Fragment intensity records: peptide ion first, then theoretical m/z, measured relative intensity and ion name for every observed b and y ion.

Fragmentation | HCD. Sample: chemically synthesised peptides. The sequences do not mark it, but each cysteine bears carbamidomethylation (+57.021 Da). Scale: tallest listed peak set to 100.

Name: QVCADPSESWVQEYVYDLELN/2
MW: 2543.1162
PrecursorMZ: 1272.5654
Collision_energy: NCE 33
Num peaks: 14
133.061 100 y1
228.134 63 b2
246.145 76 y2
375.187 13 y3
388.165 30 b3
488.271 10 y4
574.229 76 b5
758.314 11 b7
887.356 48 b8
974.388 55 b9
1160.468 69 b10
1259.536 52 b11
1387.595 15 b12
1516.637 28 b13

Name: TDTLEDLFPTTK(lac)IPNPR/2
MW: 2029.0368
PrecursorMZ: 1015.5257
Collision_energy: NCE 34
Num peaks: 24
175.119 2 y1
217.082 7 b2
272.172 6 y2
318.130 10 b3
386.215 1 y3
431.214 3 b4
483.267 26 y4
548.311 1 y9++
560.256 3 b5
596.352 7 y5
621.846 1 y10++
675.283 6 b6
774.396 1 b13++
788.367 3 b7
796.468 5 y6
897.515 3 y7
935.436 1 b8
998.563 4 y8
1095.616 100 y9
1242.684 30 y10
1355.768 6 y11
1470.795 7 y12
1599.838 4 y13
1712.922 1 y14

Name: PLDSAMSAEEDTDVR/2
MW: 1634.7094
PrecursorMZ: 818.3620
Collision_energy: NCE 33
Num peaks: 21
175.119 26 y1
211.144 28 b2
274.187 100 y2
326.171 72 b3
389.214 4 y3
413.203 18 b4
484.240 21 b5
490.262 20 y4
605.289 7 y5
615.281 7 b6
702.313 6 b7
734.332 15 y6
769.836 4 y14++
863.374 23 y7
934.411 37 y8
1021.443 95 y9
1152.484 83 y10
1223.521 30 y11
1310.553 43 y12
1425.580 65 y13
1538.664 16 y14

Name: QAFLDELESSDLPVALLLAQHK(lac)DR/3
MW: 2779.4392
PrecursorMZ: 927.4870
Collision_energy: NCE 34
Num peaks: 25
175.119 29 y1
200.103 28 b2
290.146 6 y2
347.171 45 b3
490.262 9 y3
618.857 6 y10++
627.321 26 y4
704.325 5 b6
716.917 26 y12++
755.379 25 y5
773.459 7 y13++
817.409 5 b7
826.417 61 y6
830.973 4 y14++
918.005 12 y16++
939.501 57 y7
1039.068 5 y18++
1052.585 43 y8
1120.516 8 b10
1165.669 32 y9
1235.543 8 b11
1236.706 41 y10
1348.627 6 b12
1432.827 100 y12
1545.911 7 y13

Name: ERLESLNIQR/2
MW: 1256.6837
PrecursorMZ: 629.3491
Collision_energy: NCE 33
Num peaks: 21
175.119 62 y1
286.151 38 b2
303.178 11 y2
308.158 2 b5++
364.701 4 b6++
399.235 7 b3
416.262 8 y3
421.722 4 b7++
478.264 3 b8++
528.278 19 b4
530.305 15 y4
564.828 100 y9++
615.310 16 b5
643.389 12 y5
728.394 32 b6
730.421 53 y6
842.437 44 b7
859.463 33 y7
955.521 25 b8
972.547 61 y8
1083.579 30 b9

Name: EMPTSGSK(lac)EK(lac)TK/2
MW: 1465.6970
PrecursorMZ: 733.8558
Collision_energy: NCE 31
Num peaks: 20
147.113 13 y1
248.160 20 y2
261.090 9 b2
358.143 2 b3
448.277 18 y3
459.191 2 b4
461.248 6 y7++
504.764 3 y8++
510.221 1 b9++
555.288 5 y9++
577.319 15 y4
603.244 1 b6
603.814 100 y10++
777.435 7 y5
864.467 11 y6
921.489 30 y7
1008.521 47 y8
1019.435 1 b9
1109.568 35 y9
1206.621 26 y10

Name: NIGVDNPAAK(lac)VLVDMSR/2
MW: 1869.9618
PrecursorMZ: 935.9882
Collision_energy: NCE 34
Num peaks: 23
175.119 10 y1
228.134 59 b2
262.151 7 y2
285.156 36 b3
384.224 4 b4
393.191 40 y3
499.251 5 b5
508.218 30 y4
510.281 1 y8++
607.287 20 y5
613.294 3 b6
629.845 9 y11++
720.371 37 y6
781.384 1 b8
819.439 35 y7
1019.555 36 y8
1090.593 36 y9
1161.630 21 y10
1258.682 100 y11
1372.725 24 y12
1487.752 40 y13
1586.821 4 y14
1643.842 20 y15

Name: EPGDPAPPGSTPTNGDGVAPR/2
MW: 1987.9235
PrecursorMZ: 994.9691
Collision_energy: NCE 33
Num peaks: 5
175.119 100 y1
272.172 25 y2
343.209 16 y3
399.151 18 b4
1084.538 23 y11

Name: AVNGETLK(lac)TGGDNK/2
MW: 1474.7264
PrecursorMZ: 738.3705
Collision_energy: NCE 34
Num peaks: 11
147.113 100 y1
171.113 12 b2
261.156 45 y2
285.156 7 b3
443.237 9 b8++
490.226 17 y5
591.273 27 y6
791.389 19 y7
1005.521 15 y9
1191.585 15 y11
1305.628 8 y12

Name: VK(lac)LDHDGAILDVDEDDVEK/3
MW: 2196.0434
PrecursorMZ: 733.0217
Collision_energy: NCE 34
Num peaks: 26
147.113 15 y1
276.155 16 y2
300.192 15 b2
375.224 10 y3
390.698 5 b6++
413.276 3 b3
419.209 26 b7++
454.727 26 b8++
490.251 14 y4
511.269 4 b9++
605.278 12 y5
625.325 6 b11++
665.362 7 b5
732.372 12 b13++
734.320 20 y6
780.389 8 b6
837.410 12 b7
849.347 44 y7
908.447 100 b8
948.416 27 y8
1021.531 48 b9
1063.443 49 y9
1176.527 25 y10
1249.642 13 b11
1289.611 4 y11
1417.669 2 y13